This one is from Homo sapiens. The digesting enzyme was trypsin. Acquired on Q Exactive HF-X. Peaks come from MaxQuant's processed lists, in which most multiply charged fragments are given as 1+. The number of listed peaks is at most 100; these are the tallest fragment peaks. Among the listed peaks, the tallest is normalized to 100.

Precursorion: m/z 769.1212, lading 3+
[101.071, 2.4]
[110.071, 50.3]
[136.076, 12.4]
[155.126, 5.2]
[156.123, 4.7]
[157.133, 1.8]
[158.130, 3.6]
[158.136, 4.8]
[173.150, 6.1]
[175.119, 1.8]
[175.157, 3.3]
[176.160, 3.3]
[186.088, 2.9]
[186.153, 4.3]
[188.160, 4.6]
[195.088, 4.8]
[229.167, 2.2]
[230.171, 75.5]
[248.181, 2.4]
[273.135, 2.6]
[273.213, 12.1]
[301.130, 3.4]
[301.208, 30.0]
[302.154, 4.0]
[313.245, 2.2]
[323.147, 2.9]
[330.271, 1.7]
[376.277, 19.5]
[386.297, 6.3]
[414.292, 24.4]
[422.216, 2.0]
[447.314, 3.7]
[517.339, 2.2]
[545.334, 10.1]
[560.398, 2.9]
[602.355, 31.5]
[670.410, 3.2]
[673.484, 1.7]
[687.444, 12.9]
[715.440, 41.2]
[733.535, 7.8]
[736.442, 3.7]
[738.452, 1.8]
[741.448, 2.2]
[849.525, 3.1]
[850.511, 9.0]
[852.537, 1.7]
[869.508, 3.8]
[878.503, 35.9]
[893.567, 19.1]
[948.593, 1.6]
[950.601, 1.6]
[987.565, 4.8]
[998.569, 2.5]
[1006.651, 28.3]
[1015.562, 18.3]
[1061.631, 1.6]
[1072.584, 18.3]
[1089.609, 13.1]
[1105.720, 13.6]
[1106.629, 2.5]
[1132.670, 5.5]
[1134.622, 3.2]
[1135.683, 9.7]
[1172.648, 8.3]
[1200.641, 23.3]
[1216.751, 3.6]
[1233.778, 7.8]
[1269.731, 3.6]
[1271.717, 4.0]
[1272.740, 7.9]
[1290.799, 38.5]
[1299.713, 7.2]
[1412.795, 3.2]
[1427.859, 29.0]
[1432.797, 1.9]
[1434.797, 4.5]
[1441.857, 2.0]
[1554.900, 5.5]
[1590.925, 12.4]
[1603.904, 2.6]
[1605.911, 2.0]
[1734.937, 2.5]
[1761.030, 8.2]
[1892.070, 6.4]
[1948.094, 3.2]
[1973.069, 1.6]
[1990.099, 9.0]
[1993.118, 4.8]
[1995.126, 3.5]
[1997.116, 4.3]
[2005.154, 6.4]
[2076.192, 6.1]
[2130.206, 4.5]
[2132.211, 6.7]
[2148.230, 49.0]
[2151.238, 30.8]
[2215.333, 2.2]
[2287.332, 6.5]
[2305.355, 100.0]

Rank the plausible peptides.
(tmt)-ALMGLYHGQVLC(cam)K(tmt)K(tmt)
Estimated probability: 99%

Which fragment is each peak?
prec 2305.355
cleaved tag 230.171
immonium H 110.071
b5 715.440
y7 1290.799
b6 878.503
b4 602.355
b1 301.208
y8 1427.859
y4 1006.651
b2 414.292
b9 1200.641
y1 376.277
y3 893.567
b8 1072.584
b7 1015.562
y5 1105.720
a5 687.444
immonium Y 136.076
y9 1590.925
a1 273.213
b3 545.334
a6 850.511
a9 1172.648
y11 1761.030
y6 1233.778
y2 733.535
b10 1299.713
y12 1892.070
y13 2005.154
a2 386.297
a7 987.565
HG internal 195.088
a10 1271.717
LMG internal 302.154
y6-17 1216.751
YH internal 301.130
b11 1412.795
GQ internal 186.088
HGQ internal 323.147
YH-28 internal 273.135
immonium Q 101.071
a3 517.339
HGQV internal 422.216

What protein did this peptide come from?
Trifunctional enzyme subunit alpha, mitochondrial (HADHA, P40939), residues 338 to 351.